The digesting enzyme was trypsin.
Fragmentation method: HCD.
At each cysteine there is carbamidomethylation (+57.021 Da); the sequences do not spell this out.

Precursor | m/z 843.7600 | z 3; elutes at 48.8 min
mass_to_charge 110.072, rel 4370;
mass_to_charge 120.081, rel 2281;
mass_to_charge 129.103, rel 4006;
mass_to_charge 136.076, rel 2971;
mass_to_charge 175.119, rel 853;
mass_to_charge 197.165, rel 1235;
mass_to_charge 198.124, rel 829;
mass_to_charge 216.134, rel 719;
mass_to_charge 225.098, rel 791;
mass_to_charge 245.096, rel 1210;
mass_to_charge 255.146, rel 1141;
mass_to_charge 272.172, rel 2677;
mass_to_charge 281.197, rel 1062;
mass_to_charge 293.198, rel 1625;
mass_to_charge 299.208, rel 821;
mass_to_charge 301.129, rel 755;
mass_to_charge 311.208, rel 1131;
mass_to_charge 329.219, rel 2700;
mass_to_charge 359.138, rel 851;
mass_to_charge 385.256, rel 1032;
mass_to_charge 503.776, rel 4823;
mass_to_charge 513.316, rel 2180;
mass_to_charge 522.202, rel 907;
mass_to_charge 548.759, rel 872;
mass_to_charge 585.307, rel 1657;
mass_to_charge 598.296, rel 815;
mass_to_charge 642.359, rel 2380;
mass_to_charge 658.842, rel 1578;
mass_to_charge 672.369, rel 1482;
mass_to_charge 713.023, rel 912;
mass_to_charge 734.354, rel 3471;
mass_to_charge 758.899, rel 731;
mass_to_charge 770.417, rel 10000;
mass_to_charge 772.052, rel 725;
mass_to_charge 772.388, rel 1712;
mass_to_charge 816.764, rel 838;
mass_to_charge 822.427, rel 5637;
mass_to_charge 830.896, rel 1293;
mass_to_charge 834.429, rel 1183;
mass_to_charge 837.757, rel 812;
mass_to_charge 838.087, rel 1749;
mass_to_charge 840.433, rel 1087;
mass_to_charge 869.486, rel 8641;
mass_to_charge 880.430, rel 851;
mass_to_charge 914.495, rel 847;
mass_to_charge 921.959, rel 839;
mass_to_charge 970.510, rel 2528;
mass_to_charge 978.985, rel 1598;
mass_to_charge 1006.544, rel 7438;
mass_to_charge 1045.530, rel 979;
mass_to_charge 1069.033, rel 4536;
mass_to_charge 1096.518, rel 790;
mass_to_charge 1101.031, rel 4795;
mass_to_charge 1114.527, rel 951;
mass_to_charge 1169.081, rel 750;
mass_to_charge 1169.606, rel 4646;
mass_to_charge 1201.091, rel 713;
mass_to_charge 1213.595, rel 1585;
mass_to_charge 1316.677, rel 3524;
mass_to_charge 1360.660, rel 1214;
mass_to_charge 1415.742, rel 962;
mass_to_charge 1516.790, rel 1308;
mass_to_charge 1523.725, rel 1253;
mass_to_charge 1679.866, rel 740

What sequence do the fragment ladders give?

With m/z 843.7600 and charge 3+, the precursor has a neutral mass of 2528.258 Da.

y ions in order from the C-terminus, measured from water plus a proton (19.018):
y1 175.119: +156.101 = R
y2 272.172: +97.053 = P
y3 385.256: +113.084 = L/I
y4 513.316: +128.060 = Q
y5 642.359: +129.043 = E
y6 770.417: +128.058 = Q
y7 869.486: +99.069 = V
y8 1006.544: +137.058 = H
y9 1169.606: +163.062 = Y
y10 1316.677: +147.071 = F
y11 1415.742: +99.065 = V
y12 1516.790: +101.048 = T
y13 1679.866: +163.076 = Y
Gap between the last y ion and the whole peptide (MH+): 849.40 = an unread stretch

b series from the N-terminal end, starting value H+ (1.007):
b2 216.134: +215.127 = maybe K + S; order not shown
b3 329.219: +113.085 = L/I
b(n) 1114.527: +785.308 = an unread stretch
b(n) 1213.595: +99.068 = V
b(n) 1360.660: +147.065 = F
b(n) 1523.725: +163.065 = Y

Across the two ladders, b 329.219 to the complement of y 1679.866: 521.19 = an unread stretch

From these steps alone: [215.127 Da]L[521.19 Da]YTVFYHVQEQLPR. L stands for leucine or isoleucine, which have the same mass.

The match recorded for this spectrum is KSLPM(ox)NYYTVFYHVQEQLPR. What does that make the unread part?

KS weighs 215.127, for the gap of 215.127.
PM(ox)NY weighs 521.194, for the gap of 521.19.
Calculated mass 2528.252 Da; observed 2528.258 Da.

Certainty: 0.99
Peak labels: 110.072 imm. H; 120.081 imm. F; 136.076 imm. Y; 175.119 y_1; 198.124 b_2-H2O; 216.134 b_2; 245.096 int PM(ox); 255.146 y_2-NH3; 272.172 y_2; 301.129 int YH; 311.208 b_3-H2O; 329.219 b_3; 359.138 int PM(ox)N; 385.256 y_3; 503.776 y_8²⁺; 513.316 y_4; 522.202 int PM(ox)NY; 548.759 b_9-H2O²⁺; 585.307 y_9²⁺; 598.296 b_10-H2O²⁺; 642.359 y_5; 658.842 y_10²⁺; 734.354 y_17³⁺; 758.899 y_12²⁺; 770.417 y_6; 772.052 y_18³⁺; 772.388 y_18³⁺ M+1; 822.427 precursor-CH4SO³⁺; 830.896 b_13²⁺; 837.757 precursor-H2O³⁺; 838.087 precursor-NH3³⁺; 840.433 y_13²⁺; 869.486 y_7; 880.430 b_14²⁺; 921.959 y_14²⁺; 978.985 y_15²⁺; 1006.544 y_8; 1069.033 y_17-CH4SO²⁺; 1096.518 b_9-H2O; 1101.031 y_17²⁺; 1114.527 b_9; 1169.081 b_19-H2O²⁺; 1169.606 y_9; 1201.091 y_19²⁺; 1213.595 b_10; 1316.677 y_10; 1360.660 b_11; 1415.742 y_11; 1516.790 y_12; 1523.725 b_12; 1679.866 y_13